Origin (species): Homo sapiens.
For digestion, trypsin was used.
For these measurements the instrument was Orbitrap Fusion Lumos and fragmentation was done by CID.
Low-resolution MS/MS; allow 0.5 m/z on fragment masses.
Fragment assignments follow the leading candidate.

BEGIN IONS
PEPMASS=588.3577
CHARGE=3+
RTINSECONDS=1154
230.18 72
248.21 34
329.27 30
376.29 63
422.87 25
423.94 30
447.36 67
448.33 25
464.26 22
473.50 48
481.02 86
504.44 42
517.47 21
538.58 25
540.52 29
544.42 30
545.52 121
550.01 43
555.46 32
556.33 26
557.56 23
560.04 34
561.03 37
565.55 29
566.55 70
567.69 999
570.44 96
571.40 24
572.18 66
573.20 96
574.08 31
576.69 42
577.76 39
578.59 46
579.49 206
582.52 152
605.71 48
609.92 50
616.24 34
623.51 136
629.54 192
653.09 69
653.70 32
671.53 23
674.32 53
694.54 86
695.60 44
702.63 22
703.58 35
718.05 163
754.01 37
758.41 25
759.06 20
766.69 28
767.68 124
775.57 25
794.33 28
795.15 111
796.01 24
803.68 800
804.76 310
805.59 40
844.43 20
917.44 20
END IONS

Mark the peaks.
y1 (376.29); y4 2+ (481.02); a3 (517.47); y5 2+ or b3 (545.52); parent-H2O 3+ (582.52); b8 2+ (694.54); y8 2+ (718.05); b5 (803.68); b5 13C (804.76); b6 (917.44)

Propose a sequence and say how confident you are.
[TMT6plex]-VSEEENLK[TMT6plex]K[TMT6plex]
Probability: 98%

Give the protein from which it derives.
RRP15-like protein (RRP15, Q9Y3B9), residues 10 to 18.

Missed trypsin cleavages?
Missed cleavage count: 1; located after K8.

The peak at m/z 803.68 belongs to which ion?
The m/z 803.68 peak is b5, meaning the first 5 residues (VSEEE), charge 1+.